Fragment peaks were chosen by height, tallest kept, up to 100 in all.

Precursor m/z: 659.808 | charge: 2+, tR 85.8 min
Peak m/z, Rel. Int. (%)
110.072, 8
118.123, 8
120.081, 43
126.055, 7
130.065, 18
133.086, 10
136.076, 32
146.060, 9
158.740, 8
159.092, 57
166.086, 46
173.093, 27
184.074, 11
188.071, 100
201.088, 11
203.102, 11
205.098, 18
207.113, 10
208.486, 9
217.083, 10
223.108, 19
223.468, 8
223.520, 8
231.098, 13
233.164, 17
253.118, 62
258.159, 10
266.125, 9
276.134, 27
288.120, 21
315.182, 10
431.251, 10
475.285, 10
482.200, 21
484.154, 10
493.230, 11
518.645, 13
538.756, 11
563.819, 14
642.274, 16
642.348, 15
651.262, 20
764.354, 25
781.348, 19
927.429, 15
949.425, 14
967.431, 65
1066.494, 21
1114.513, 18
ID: SEHQPTTWVSF - 0.99
Mods: none
Calculated mass: 1317.5990 Da
Bonds covered: 6 of 10
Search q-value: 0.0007
Order not fixed by the main ion series: S1-E2, H3-Q4, P5-T7
Explained peaks:
immonium H 110.072
immonium F 120.081
immonium W 159.092
y1 166.086
b2 217.083
y2 253.118
b4 482.200
b7 781.348
b8-H2O 949.425
b8 967.431
b9 1066.494

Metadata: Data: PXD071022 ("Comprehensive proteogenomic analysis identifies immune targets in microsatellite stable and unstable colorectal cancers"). Taxonomy: Homo sapiens. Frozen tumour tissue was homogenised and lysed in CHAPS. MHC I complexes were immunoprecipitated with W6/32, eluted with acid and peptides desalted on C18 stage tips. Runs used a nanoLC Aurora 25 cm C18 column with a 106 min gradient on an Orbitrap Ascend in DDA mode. Recorded for this sample: material: primary tumor tissue (sigmoid colon); clinical group: colon adenocarcinoma; extract: HLA class I peptides (W6/32 immunoprecipitation). Enzyme field: none; sample not digested. The data come from Orbitrap Ascend.